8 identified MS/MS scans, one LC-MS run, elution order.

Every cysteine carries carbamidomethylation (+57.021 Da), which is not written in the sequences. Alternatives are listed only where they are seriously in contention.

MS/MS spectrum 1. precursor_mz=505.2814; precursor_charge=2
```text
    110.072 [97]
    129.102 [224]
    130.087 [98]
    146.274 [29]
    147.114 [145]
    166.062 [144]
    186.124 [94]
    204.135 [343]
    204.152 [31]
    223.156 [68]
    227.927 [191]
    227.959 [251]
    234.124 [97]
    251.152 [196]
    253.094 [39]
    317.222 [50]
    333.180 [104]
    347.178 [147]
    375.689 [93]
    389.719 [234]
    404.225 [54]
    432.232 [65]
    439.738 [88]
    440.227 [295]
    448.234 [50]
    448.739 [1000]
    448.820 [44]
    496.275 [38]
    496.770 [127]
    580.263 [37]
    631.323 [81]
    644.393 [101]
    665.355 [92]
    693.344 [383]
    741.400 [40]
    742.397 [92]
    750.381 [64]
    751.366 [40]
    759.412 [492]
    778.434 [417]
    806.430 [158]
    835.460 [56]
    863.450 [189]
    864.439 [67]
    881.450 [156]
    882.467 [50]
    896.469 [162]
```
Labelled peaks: 110.072: imm. H, 129.102: y1-H2O, 130.087: y1-NH3, 147.114: y1, 186.124: y2-H2O, 204.135: y2, 223.156: a2, 251.152: b2, 253.094: int. HD, 317.222: y3, 347.178: b6^2+, 432.232: b8^2+, 439.738: y8-H2O^2+, 440.227: y8-NH3^2+, 448.739: y8^2+, 496.275: prec-H2O^2+, 496.770: prec-NH3^2+, 644.393: y6, 665.355: a6, 693.344: b6, 741.400: y7-H2O, 742.397: y7-NH3, 759.412: y7, 778.434: a7, 806.430: b7, 835.460: a8, 863.450: b8, 896.469: y8
Possible identities:
- IHDRGNIGK: 99%
Calculated monoisotopic mass: 1008.5465 Da

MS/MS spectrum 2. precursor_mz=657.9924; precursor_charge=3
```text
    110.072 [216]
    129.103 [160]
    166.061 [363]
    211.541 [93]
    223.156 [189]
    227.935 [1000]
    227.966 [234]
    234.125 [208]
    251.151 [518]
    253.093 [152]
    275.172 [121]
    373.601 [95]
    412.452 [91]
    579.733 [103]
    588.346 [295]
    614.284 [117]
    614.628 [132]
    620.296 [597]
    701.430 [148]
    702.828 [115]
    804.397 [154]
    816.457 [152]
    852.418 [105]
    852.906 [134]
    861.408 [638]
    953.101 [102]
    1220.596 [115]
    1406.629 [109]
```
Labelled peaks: 110.072: imm. H, 129.103: y1-H2O, 223.156: a2, 251.151: b2, 275.172: y3, 588.346: y6, 620.296: y17^3+, 701.430: y7, 816.457: y8, 861.408: y16^2+
Possible identities:
- IHDTTGKDCQDIANKGAK: 90%
Calculated monoisotopic mass: 1970.9480 Da
Protein match: Fibrinogen gamma chain (FGG, A0A0P6JI22)

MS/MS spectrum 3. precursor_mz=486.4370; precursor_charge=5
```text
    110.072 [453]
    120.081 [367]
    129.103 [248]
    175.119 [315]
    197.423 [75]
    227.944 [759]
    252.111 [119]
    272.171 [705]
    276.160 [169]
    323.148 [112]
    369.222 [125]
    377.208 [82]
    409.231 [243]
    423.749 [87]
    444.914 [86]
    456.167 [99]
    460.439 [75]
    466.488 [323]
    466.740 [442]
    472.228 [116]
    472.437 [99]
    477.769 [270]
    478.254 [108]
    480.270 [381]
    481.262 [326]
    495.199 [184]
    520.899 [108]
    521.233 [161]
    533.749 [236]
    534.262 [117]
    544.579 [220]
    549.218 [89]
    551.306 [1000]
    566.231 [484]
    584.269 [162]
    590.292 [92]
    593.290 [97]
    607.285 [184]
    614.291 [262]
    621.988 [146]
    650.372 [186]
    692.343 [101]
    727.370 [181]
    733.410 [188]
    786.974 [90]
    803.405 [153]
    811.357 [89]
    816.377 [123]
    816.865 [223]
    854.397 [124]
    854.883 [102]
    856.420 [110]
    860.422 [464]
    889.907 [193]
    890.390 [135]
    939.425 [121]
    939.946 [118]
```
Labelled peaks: 110.072: imm. H, 120.081: imm. F, 175.119: y1, 252.111: int. GGH, 272.171: y2, 276.160: y5^2+, 323.148: b4, 409.231: y3, 472.228: y21^5+, 480.270: y4, 544.579: b15^3+, 551.306: y5, 566.231: b6, 650.372: y6, 816.377: b15^2+, 889.907: b16^2+, 939.425: b17^2+
Possible identities:
- AGGHQDPDKNRPNEDFVAAHPR: 90%
Calculated monoisotopic mass: 2427.1428 Da
Further peaks fit a co-eluting peptide: RAQEELEKVTEK [z=3] - 614.291: b5, 727.370: b6, 733.410: y6, 856.420: b7

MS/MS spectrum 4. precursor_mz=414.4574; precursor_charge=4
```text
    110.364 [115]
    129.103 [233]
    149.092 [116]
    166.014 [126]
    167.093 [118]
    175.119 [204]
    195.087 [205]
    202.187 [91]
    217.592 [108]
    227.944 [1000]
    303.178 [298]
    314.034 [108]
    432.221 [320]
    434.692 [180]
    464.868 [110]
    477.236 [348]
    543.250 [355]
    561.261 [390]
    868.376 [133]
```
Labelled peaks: 167.093: a2, 175.119: y1, 195.087: b2, 303.178: y2, 432.221: y3, 434.692: b8^2+, 543.250: y4-H2O, 561.261: y4, 868.376: b8
Possible identities:
- GHSEAKEEILEEQR: 90%
Calculated monoisotopic mass: 1653.7958 Da

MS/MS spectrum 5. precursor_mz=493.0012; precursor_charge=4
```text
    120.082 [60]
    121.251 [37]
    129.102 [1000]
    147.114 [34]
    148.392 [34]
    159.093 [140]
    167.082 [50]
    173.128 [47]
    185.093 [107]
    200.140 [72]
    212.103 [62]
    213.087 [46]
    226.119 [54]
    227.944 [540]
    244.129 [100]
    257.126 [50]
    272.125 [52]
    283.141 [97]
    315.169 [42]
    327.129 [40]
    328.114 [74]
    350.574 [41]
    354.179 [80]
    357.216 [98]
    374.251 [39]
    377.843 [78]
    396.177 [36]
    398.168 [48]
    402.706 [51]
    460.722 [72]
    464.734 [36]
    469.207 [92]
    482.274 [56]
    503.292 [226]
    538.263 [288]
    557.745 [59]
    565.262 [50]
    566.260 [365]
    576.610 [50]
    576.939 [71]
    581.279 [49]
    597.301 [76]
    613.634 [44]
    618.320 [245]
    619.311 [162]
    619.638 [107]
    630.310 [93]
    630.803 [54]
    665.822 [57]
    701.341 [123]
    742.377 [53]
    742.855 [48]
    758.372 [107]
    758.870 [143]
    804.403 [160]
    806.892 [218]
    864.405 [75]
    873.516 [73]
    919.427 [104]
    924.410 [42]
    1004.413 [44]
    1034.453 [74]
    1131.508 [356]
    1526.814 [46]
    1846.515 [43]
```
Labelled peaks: 129.102: y1-H2O, 147.114: y1, 159.093: imm. W, 185.093: int. DP-CO, 200.140: y2-H2O, 212.103: int. PN, 213.087: int. DP, 244.129: int. KD, 257.126: int. NAA, 283.141: int. PNA, 327.129: int. DPN, 328.114: int. PDD, 354.179: int. PNAA, 357.216: b3, 374.251: y3, 377.843: y9^3+, 398.168: int. DPNA, 402.706: y6^2+, 464.734: y16^4+, 482.274: int. PNAAK, 503.292: y4, 538.263: y14^3+, 557.745: y9-NH3^2+, 566.260: y9^2+, 576.610: y15^3+, 618.320: y5, 619.311: y16^3+, 630.310: y10^2+, 665.822: y11^2+, 701.341: y12^2+, 758.372: y13^2+, 758.870: y13^2+ M+1, 804.403: y6, 806.892: y14^2+, 864.405: y15^2+, 919.427: y7, 1034.453: y8, 1131.508: y9
Possible identities:
- IKDPNAAKPDDWDERAK: 99%
Calculated monoisotopic mass: 1967.9701 Da

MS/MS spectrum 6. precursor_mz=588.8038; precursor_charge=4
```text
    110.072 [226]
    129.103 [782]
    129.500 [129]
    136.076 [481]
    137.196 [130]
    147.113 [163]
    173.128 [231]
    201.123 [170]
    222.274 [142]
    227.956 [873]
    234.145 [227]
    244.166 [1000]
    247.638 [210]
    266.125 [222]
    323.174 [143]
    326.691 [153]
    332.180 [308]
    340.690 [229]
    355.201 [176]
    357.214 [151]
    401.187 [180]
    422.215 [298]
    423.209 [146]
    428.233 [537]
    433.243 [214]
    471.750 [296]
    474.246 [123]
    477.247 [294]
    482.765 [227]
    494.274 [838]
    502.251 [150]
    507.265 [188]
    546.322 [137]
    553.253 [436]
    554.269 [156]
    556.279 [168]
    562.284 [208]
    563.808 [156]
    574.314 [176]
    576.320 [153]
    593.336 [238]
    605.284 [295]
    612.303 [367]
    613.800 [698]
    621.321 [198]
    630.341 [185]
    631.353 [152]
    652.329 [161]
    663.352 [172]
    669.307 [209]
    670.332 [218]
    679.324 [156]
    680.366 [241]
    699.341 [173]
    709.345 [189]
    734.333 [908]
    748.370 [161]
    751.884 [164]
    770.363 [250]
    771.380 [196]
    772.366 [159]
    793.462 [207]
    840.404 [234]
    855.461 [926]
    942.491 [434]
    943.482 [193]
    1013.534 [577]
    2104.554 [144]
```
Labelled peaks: 110.072: imm. H, 129.103: y1-H2O, 147.113: y1, 173.128: int. SL-CO, 201.123: int. SL, 244.166: y2, 247.638: b4^2+, 332.180: b6-NH3^2+, 340.690: b6^2+, 355.201: y3-H2O, 357.214: b3, 428.233: y7^2+, 471.750: y8^2+, 474.246: b9-NH3^2+, 477.247: b4-NH3, 482.765: b9^2+, 494.274: b4, 502.251: y4, 507.265: y9^2+, 556.279: b10^2+, 563.808: y10^2+, 576.320: b5-NH3, 593.336: b5, 605.284: b11-NH3^2+, 612.303: int. PQKEE, 613.800: b11^2+, 621.321: y11^2+, 630.341: y5, 663.352: b6-NH3, 670.332: b12^2+, 680.366: b6, 771.380: y14-H2O^2+, 793.462: b7, 855.461: y7, 942.491: y8, 1013.534: y9
Possible identities:
- KIDHVSLGNM(+15.99)DLASPQKEEPK: 99%
Calculated monoisotopic mass: 2351.1791 Da
Protein match: G protein-regulated inducer of neurite outgrowth 1 isoform X1 (Gprin1, A0AAX6NT99)
Further peaks fit a co-eluting peptide: HQGVMVGMGQKDSYVGDEAQSK [z=4] - 234.145: y2, 266.125: b2, 422.215: b4, 433.243: y4, 553.253: b5, 562.284: y5, 652.329: b6, 709.345: b7, 734.333: y7

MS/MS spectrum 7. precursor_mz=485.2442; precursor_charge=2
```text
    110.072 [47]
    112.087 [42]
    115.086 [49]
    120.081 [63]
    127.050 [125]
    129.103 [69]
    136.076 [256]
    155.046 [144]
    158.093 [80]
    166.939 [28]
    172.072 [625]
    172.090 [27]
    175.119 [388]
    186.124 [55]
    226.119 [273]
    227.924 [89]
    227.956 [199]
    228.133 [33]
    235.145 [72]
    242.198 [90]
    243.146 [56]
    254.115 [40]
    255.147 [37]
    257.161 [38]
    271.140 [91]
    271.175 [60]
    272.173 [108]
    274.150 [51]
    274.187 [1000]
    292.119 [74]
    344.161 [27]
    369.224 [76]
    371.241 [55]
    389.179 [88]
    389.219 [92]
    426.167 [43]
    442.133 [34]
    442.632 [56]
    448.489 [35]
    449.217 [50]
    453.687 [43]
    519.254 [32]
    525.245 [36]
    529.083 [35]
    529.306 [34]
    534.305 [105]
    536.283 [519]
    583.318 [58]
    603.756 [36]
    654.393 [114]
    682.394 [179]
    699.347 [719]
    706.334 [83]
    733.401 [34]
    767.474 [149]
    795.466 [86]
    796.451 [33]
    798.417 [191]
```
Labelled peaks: 112.087: imm. R-NH3, 120.081: imm. F, 136.076: imm. Y, 155.046: b2-NH3, 158.093: y1-NH3, 172.072: b2, 175.119: y1, 243.146: a3, 254.115: b3-NH3, 257.161: y2-NH3, 271.140: b3, 274.187: y2, 389.219: y3, 426.167: int. YFD, 519.254: y4-NH3, 536.283: y4, 699.347: y5, 798.417: y6
Possible identities:
- GNVYFDVR: 99%
Calculated monoisotopic mass: 968.4716 Da

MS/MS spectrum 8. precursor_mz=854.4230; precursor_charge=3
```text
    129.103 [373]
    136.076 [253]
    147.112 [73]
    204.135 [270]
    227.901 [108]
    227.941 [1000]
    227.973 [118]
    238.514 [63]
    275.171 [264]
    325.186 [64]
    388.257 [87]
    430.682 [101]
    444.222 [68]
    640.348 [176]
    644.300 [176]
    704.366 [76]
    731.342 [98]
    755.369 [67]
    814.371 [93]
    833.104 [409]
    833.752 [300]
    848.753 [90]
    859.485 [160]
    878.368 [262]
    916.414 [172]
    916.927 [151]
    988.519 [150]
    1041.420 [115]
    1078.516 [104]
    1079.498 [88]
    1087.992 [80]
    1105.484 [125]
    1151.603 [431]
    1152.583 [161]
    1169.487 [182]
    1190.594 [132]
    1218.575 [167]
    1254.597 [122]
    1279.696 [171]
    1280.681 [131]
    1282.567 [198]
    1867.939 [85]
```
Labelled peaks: 129.103: y1-H2O, 136.076: imm. Y, 147.112: y1, 204.135: y2, 275.171: y3, 388.257: y4, 430.682: b8-H2O^2+, 444.222: b4, 640.348: y11^2+, 644.300: b6, 731.342: b7, 814.371: b8-CH4SO, 848.753: prec-NH3^3+, 859.485: y8, 878.368: b8, 916.414: b15^2+, 988.519: y9, 1041.420: b9, 1078.516: b18-H2O^2+, 1105.484: b10-CH4SO, 1151.603: y10, 1169.487: b10, 1218.575: b11-CH4SO, 1279.696: y11, 1282.567: b11
Possible identities:
- SRAEAESM(+15.99)YQIKYEELQTLAGK: 99%
Calculated monoisotopic mass: 2560.2479 Da
Protein match: Keratin, type II cytoskeletal 8 (Krt8, G5BJ39)

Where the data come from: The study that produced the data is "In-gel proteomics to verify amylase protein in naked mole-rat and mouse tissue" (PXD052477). Species in the dataset: Mus musculus and Heterocephalus glaber. Enzyme: trypsin. Instrument: Orbitrap Exploris 480, HCD.